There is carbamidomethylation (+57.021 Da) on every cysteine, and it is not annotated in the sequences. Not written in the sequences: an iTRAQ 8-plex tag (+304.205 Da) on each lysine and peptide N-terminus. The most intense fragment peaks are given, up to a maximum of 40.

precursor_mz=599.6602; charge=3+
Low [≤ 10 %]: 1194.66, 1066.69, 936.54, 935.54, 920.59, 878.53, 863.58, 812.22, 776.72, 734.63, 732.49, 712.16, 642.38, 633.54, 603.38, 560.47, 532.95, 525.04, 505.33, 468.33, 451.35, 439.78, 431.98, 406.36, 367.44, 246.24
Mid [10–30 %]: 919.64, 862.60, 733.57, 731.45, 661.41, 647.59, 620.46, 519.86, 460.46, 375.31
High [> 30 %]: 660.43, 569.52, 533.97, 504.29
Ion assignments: 246.24 y2 +AR, 375.31 y3 +E, 504.29 y4 +E, 603.38 y5 +V, 660.43 y6 +G, 731.45 y7 +A, 878.53 y8 +F, 439.78 y8^2, 935.54 y9 +G, 468.33 y9^2, 532.95 y10^2 +E, 406.36 b1 +T, 620.46 b3 +TL, 733.57 b4 +L, 862.60 b5 +E, 919.64 b6 +G, 460.46 b6^2, 1066.69 b7 +F, 533.97 b7^2, 569.52 b8^2 +A, 1194.66 b9 +G, 647.59 b10^2 +V, 712.16 b11^2 +E, 776.72 b12^2 +E, 812.22 b13^2 +A, 642.38 y6-H2O, 525.04 b7-H2O^2, 560.47 b8-H2O^2, 505.33 y4 iso1, 661.41 y6 iso1, 732.49 y7 iso1, 734.63 b4 iso1, 863.58 b5 iso1, 920.59 b6 iso1, 936.54 y9 iso1
Proposed sequence: TTLLEGFAGVEEAR (prob. 99%)
Modifications: only the fixed ones | Precursor mass error: -2.0 ppm | Matched intensity: 95% | Backbone bonds with an ion: 12 of 13 | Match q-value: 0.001 | Protein match: Nucleoporin 214 (Nup214, D4ACK1) | Location: 766-779 | Observed mass: 1795.959 Da

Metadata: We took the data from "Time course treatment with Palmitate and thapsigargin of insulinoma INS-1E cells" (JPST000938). Origin (species): Rattus rattus. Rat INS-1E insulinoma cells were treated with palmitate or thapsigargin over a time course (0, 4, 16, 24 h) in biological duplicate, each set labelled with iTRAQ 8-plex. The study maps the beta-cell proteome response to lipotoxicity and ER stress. Sample conditions: material: INS-1E insulinoma cells; strain: INS-1E. Proteins were subjected to digestion with trypsin. How were the spectra acquired? On LTQ Orbitrap Velos, using CID. Expect fragment mass errors of up to 0.5 m/z.